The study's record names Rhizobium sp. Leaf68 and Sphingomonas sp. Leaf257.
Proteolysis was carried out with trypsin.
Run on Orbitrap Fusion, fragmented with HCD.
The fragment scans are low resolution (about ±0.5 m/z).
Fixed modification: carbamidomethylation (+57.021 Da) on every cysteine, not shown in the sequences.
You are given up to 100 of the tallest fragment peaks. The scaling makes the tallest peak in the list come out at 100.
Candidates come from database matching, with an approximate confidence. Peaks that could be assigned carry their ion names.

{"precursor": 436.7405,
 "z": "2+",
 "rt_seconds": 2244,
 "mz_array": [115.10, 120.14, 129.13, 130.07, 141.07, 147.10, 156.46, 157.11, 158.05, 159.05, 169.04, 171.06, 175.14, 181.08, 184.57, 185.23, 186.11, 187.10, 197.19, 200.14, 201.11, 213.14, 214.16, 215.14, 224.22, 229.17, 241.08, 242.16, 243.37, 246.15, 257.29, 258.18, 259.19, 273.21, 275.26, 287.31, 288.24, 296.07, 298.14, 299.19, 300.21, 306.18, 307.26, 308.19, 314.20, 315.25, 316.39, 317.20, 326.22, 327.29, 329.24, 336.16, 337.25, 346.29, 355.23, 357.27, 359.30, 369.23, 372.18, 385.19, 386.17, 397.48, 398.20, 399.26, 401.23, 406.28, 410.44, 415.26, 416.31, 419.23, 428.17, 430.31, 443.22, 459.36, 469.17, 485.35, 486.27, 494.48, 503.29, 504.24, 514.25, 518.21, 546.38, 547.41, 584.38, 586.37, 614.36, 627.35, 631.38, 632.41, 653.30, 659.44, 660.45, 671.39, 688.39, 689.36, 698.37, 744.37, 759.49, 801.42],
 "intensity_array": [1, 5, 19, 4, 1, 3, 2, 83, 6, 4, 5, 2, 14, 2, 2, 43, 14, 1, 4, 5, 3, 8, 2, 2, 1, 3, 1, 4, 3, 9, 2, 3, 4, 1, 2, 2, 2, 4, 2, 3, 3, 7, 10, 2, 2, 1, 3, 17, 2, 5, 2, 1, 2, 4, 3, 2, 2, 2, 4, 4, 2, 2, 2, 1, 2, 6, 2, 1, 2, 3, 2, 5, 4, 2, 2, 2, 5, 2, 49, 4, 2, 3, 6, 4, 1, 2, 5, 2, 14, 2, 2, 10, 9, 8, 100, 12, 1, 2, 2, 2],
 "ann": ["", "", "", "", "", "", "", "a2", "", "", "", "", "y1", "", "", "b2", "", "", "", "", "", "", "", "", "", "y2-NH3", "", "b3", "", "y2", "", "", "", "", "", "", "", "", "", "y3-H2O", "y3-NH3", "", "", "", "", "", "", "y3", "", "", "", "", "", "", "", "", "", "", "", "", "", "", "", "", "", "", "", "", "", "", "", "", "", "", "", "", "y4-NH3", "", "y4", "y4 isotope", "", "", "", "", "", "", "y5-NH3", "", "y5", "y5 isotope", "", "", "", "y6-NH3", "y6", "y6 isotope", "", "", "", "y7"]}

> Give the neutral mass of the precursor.
Result 871.466 Da; calc: (m/z − 1.00728) × 2.

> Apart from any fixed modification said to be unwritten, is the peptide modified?
Nope.

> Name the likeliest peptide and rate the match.
ALGQWAAR
ID confidence: 99%